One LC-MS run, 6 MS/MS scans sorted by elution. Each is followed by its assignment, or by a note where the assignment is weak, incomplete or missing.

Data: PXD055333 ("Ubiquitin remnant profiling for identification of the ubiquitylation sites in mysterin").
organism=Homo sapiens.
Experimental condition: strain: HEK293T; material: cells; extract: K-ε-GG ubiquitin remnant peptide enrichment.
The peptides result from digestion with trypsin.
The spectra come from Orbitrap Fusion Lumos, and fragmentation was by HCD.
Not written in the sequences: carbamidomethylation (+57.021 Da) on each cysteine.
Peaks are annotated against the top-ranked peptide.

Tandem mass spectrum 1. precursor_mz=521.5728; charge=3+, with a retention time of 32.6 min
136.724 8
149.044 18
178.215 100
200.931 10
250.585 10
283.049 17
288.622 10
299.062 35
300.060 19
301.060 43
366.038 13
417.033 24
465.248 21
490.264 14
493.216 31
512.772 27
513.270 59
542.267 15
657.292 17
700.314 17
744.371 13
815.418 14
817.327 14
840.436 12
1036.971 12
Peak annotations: 542.267 is y5, 657.292 is y6, 817.327 is y7, 493.216 is y9 2+
Ranked matches: {"SK[+114.0429]TFPACDGSHNK": "90%"}
Formula: C64H99N21O23S
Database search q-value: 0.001
Stretches of unproven order: S1-F4, P5-A6, G9-K13

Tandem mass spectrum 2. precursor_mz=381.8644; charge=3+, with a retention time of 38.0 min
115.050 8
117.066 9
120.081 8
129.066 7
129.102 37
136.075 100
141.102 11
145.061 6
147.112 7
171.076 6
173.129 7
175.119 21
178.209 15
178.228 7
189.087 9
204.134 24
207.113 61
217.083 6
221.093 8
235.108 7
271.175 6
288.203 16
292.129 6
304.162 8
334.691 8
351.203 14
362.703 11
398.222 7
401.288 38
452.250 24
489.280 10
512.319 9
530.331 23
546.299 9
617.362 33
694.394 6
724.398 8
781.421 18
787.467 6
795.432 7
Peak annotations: 147.112 is y1, 204.134 is y2, 351.203 is y3, 452.250 is y4, 694.394 is y5, 781.421 is y6, 235.108 is b2, 292.129 is b3, 129.102 is y1-H2O, 207.113 is a2, 129.066 is GA internal, 221.093 is YG internal, 120.081 is F immonium, 136.075 is Y immonium
Ranked matches: {"AYGASK[+114.0429]TFGK": "99%"}
Formula: C51H78N14O16
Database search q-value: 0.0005
Stretches of unproven order: A1-Y2

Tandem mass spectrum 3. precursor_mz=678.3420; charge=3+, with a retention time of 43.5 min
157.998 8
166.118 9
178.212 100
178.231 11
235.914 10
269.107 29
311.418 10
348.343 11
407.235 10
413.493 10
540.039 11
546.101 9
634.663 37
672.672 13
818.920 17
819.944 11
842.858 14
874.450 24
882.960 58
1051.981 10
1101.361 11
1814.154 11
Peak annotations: 818.920 is y13 2+, 882.960 is y14 2+, 634.663 is y15 3+, 269.107 is b2, 874.450 is y14-NH3 2+, 672.672 is parent-NH3 3+
Ranked matches: {"MHQDEGLRDLK[+114.0429]QGHVR": "60%"}

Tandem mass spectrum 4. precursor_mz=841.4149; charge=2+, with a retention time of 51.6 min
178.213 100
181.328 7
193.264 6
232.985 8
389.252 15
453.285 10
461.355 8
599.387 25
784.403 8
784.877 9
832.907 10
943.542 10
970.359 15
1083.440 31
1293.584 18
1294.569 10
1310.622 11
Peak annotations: 389.252 is y2, 599.387 is y4, 943.542 is y7, 970.359 is b8, 1083.440 is b9, 1293.584 is b11, 832.907 is parent-NH3 2+, 453.285 is PIK[+114.0429] internal
Ranked matches: {"DLEEDHACIPIK[+114.0429]K": "85%"}
Formula: C71H116N20O25S
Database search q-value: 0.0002
Stretches of unproven order: D1-H6, A7-C8, P10-I11, K12-K13

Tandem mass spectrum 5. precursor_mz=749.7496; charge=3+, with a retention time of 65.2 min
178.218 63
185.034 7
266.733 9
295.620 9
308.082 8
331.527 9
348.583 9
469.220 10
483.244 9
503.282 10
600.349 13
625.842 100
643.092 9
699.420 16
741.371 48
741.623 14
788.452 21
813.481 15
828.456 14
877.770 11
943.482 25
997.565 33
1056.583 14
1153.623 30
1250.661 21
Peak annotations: 600.349 is y5, 699.420 is y6, 828.456 is y7, 943.482 is y8, 1056.583 is y9, 1153.623 is y10, 1250.661 is y11, 625.842 is y11 2+, 813.481 is b6, 997.565 is b8
Ranked matches: {"KLLSK[+114.0429]EPSPPIDEVINTPR": "60%", "K[+114.0429]LLSKEPSPPIDEVINTPR": "30%"}
The fragments leave the site open.

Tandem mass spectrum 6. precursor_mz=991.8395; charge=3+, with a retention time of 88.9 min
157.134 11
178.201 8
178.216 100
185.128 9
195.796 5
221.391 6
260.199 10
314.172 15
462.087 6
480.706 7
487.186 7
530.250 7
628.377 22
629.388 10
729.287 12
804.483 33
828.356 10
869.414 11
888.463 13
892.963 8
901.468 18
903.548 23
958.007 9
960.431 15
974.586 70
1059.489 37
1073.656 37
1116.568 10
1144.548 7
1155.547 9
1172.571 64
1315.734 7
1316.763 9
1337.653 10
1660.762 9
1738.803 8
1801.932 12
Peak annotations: 260.199 is y2, 804.483 is y8, 903.548 is y9, 974.586 is y10, 1073.656 is y11, 1315.734 is y13, 1801.932 is y17, 901.468 is y17 2+, 958.007 is y18 2+, 1337.653 is y25 2+, 960.431 is b8, 480.706 is b8 2+, 1059.489 is b9, 530.250 is b9 2+, 1172.571 is b10, 892.963 is y17-NH3 2+, 1155.547 is b10-NH3, 487.186 is PEME internal, 729.287 is PEMENQ internal
Ranked matches: {"K[+114.0429]GEQMNSAVLPEMENQVAVSSLSAVIK": "90%"}
Formula: C125H213N35O44S2
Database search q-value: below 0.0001
Stretches of unproven order: K1-G2, E3-A8, P11-E14, N15-Q16, S20-V25, I26-K27